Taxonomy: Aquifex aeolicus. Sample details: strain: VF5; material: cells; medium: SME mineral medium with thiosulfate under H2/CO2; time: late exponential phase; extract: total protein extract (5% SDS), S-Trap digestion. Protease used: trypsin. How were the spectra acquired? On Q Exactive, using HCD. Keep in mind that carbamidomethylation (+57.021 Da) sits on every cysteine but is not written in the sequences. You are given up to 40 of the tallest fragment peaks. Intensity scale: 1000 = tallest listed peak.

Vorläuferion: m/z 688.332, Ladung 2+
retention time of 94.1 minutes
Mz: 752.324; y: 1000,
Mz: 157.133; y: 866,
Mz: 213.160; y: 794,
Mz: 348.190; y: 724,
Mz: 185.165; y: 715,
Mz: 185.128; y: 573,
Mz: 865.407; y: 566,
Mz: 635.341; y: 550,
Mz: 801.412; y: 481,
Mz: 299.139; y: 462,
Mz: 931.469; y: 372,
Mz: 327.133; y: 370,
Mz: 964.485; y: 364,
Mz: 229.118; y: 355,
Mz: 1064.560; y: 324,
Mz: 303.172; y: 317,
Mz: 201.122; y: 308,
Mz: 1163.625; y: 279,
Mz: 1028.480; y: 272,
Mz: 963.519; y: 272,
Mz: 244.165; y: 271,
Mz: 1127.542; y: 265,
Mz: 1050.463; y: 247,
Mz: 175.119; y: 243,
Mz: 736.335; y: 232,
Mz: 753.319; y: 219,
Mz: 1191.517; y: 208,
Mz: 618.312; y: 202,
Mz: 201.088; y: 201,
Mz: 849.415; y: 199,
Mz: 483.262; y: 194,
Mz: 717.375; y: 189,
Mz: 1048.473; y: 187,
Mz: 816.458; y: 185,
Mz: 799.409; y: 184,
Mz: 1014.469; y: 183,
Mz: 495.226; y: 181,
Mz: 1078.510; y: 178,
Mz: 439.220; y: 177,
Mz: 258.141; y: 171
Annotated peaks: 495.226 [y5], 752.324 [y8], 865.407 [y9], 1028.480 [y10], 1191.517 [y11], 185.128 [b2], 348.190 [b3], 801.412 [y9-CH4SO], 1127.542 [y11-CH4SO], 157.133 [a2]
Leading candidate: AIYYLGEAGM(ox)GSK
Conf.: fairly confident
Bond coverage: 5 of 12
Order not shown by the fragments: A1-I2, G6-A8, G9-K13